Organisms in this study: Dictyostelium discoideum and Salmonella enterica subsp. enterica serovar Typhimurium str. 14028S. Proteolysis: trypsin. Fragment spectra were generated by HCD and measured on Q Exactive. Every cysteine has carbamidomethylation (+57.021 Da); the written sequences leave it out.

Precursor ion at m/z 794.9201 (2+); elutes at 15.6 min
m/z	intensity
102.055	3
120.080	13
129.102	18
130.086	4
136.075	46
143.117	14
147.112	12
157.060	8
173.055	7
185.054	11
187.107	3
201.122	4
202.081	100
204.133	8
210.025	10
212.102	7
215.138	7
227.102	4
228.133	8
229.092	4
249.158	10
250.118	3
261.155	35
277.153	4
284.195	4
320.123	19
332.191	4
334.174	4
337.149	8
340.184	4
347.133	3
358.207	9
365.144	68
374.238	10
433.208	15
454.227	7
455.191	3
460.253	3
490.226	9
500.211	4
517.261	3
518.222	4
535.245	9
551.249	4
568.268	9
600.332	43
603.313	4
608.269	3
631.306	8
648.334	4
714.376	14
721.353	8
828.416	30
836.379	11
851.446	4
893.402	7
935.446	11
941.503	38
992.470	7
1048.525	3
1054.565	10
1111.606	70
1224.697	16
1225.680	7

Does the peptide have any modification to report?
Modifications to report: none.

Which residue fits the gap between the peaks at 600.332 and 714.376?
The gap comes to 114.044. The residue that fits is asparagine (N), residue mass 114.043.

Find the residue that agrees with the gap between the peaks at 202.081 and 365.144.
Here the gap is 163.063, a match for tyrosine (Y) with its residue mass of 163.063.

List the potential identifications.
  SNYLGLINNPEINK (prob. 99%)

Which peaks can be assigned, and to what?
147.112  y1
261.155  y2
374.238  y3
600.332  y5
714.376  y6
828.416  y7
941.503  y8
1111.606  y10
1224.697  y11
202.081  b2
365.144  b3
535.245  b5
648.334  b6
129.102  y1-H2O
130.086  y1-NH3
185.054  b2-NH3
347.133  b3-H2O
518.222  b5-NH3
631.306  b6-NH3
337.149  a3
212.102  int NP
227.102  int PE
228.133  int IN
229.092  int NN
249.158  int YL-CO
277.153  int YL
284.195  int LGL
334.174  int YLG
340.184  int PEI
454.227  int NPEI
102.055  imm E
136.075  imm Y